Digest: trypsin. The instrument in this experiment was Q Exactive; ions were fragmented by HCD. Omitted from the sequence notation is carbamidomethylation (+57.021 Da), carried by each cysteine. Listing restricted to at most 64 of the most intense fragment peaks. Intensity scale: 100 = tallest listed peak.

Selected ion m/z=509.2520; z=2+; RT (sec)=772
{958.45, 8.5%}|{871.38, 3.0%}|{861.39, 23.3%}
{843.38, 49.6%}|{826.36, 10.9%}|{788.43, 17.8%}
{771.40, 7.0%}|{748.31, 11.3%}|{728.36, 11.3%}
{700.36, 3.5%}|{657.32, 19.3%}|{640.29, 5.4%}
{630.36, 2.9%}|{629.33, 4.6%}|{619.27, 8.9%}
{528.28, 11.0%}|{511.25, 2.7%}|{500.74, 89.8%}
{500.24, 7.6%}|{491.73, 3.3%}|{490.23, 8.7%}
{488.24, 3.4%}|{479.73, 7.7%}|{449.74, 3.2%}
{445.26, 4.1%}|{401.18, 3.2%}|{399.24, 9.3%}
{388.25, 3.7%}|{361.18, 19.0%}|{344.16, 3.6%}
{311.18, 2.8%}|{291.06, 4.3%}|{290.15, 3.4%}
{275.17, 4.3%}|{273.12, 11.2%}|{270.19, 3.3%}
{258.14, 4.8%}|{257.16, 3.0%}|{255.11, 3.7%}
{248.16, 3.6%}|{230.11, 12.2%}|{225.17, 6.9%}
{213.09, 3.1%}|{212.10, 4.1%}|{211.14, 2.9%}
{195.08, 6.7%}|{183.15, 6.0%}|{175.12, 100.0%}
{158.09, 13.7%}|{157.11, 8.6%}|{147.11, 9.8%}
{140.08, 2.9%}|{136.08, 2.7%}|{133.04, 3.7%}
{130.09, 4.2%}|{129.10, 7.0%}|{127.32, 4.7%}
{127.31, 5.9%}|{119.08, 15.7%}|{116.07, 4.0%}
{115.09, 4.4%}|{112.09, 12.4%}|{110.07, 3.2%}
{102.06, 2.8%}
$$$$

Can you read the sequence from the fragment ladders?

The precursor ion (m/z 509.2520, charge 2+) has a neutral mass of 1016.489 Da.

Series: y; read from: C-terminus; start: water plus a proton (19.018):
y1 175.12: +156.10 = R
y2 290.15: +115.03 = D
y3 361.18: +71.03 = A
y4 490.23: +129.05 = E
y5 619.27: +129.04 = E
y6 748.31: +129.04 = E
y7 861.39: +113.08 = L/I
From the last y ion to the intact peptide (MH+): 156.11 = R

b ions in order from the N-terminus, measured from a proton (1.007):
b2 270.19: +269.18 = a gap consistent with L/I + R
b3 399.24: +129.05 = E
b4 528.28: +129.04 = E
b5 657.32: +129.04 = E
b6 728.36: +71.04 = A
b7 843.38: +115.02 = D
From the last b ion to the whole peptide (MH+ - H2O): 156.11 = R

Result: RLEEEADR, 1016.489 Da (calculated). Telling L from I takes more than these masses.

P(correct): 0.99
Fragment ions: 175.12 y1, 500.74 p-NH3^2+, 843.38 b7, 861.39 y7, 657.32 b5, 361.18 y3, 158.09 y1-NH3, 112.09 Imm-R-NH3, 728.36 b6, 748.31 y6, 273.12 y2-NH3, 528.28 b4, 826.36 b7-NH3, 399.24 b3, 619.27 y5, 490.23 y4, 157.11 y1-H2O, 500.24 p-H2O^2+, 640.29 b5-NH3, 344.16 y3-NH3, 700.36 a6, 290.15 y2, 270.19 b2, 102.06 Imm-E, 511.25 b4-NH3